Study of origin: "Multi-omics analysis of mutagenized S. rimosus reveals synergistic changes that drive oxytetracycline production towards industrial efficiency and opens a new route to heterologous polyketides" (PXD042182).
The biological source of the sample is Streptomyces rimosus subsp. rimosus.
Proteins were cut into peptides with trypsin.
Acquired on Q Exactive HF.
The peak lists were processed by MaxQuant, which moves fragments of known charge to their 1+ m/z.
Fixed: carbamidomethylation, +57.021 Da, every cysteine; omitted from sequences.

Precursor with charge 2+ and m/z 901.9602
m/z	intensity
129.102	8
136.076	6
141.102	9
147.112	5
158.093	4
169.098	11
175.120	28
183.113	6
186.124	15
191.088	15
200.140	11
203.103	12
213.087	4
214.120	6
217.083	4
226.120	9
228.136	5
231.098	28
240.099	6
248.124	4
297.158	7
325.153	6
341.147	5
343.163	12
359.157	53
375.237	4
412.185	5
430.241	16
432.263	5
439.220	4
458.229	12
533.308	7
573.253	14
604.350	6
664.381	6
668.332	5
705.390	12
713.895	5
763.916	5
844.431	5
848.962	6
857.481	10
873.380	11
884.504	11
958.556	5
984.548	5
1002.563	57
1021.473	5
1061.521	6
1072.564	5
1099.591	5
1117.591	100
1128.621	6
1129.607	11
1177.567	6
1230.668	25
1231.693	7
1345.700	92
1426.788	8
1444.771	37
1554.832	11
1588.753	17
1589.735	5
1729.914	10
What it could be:
* TEQVDIDTPVTATTGVR (prob. 99%)
Mods: none; Molecular formula: C75H127N21O30; Calculated monoisotopic mass: 1801.9058 Da; Backbone bonds with an ion: 11 of 16; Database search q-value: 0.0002; Source protein: Uracil phosphoribosyltransferase (upp, A0ABY3Z1E2); Residues: 99-115; Neutral mass: 1801.906 Da; Stretches of unproven order: T1-E2, T8-V10, T14-V16
Explained peaks: 1117.591 = y11, 1345.700 = y13, 1002.563 = y10, 359.157 = b3, 1444.771 = y14, 175.120 = y1, 231.098 = b2, 1230.668 = y12, 573.253 = b5, 343.163 = QVD internal, 203.103 = a2, 458.229 = b4, 705.390 = y7, 200.140 = QV-CO internal, 1554.832 = y15-H2O, 533.308 = y5, 604.350 = y6, 228.136 = QV internal, 668.332 = b6-H2O, 341.147 = b3-H2O, 713.895 = y14-H2O(2+), 1099.591 = y11-H2O, 984.548 = y10-H2O, 432.263 = y4, 158.093 = y1-NH3, 217.083 = DT internal, 213.087 = b2-H2O